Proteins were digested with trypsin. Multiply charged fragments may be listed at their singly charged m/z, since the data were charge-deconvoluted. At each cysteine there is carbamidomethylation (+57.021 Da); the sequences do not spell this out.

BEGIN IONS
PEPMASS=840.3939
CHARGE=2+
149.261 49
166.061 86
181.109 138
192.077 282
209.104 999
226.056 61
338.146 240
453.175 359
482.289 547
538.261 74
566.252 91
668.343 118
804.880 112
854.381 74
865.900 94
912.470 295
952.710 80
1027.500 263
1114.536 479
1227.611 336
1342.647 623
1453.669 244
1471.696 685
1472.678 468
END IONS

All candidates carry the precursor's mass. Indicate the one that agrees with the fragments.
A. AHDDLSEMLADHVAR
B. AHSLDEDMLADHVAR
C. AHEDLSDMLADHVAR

C. b and y ions matched: 6 for A, 7 for B and 13 for C.

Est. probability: 99%
Peak identities: b2 at 209.104 | y13 at 1471.696 | y12 at 1342.647 | y4 at 482.289 | y10 at 1114.536 | b4 at 453.175 | y11 at 1227.611 | y8 at 912.470 | y9 at 1027.500 | y13-H2O at 1453.669 | b3 at 338.146 | a2 at 181.109 | y6 at 668.343 | y14(2+) at 804.880 | b5 at 566.252 | a5 at 538.261